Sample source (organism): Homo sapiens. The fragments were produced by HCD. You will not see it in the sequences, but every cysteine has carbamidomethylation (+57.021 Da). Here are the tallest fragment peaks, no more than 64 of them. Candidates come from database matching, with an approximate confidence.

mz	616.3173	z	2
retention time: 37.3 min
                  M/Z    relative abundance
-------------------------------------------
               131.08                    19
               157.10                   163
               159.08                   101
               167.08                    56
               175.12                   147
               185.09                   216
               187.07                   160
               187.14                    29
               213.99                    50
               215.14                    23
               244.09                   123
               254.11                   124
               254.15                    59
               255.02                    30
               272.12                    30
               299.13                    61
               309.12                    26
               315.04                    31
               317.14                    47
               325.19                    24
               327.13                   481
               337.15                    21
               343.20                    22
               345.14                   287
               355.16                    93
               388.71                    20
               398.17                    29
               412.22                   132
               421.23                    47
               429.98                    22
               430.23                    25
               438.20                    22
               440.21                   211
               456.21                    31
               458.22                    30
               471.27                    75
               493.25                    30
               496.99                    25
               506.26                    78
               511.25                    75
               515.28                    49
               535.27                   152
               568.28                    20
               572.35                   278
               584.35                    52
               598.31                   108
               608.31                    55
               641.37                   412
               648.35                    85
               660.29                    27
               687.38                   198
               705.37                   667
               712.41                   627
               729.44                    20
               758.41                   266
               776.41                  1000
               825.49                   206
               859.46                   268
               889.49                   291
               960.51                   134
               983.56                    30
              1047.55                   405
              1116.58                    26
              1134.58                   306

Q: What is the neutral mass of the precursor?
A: The neutral mass is 1230.620 Da, from (m/z − 1.00728) × 2.

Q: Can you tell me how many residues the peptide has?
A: Residues: 12.

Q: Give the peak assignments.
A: 175.12 -> y1; 572.35 -> y5; 687.38 -> y6; 758.41 -> y7; 859.46 -> y8; 430.23 -> y8^2; 960.51 -> y9; 1047.55 -> y10; 1134.58 -> y11; 185.09 -> b2; 272.12 -> b3; 660.29 -> b7; 421.23 -> y8-H2O^2; 515.28 -> y10-H2O^2; 1116.58 -> y11-H2O; 167.08 -> b2-H2O; 254.11 -> b3-H2O; 355.16 -> b4-H2O; 456.21 -> b5-H2O; 157.10 -> a2; 244.09 -> int. ADG; 345.14 -> int. TADG

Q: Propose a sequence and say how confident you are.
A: PSSTTADGNILR (almost certain)

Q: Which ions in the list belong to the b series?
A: b2, b3 and b7.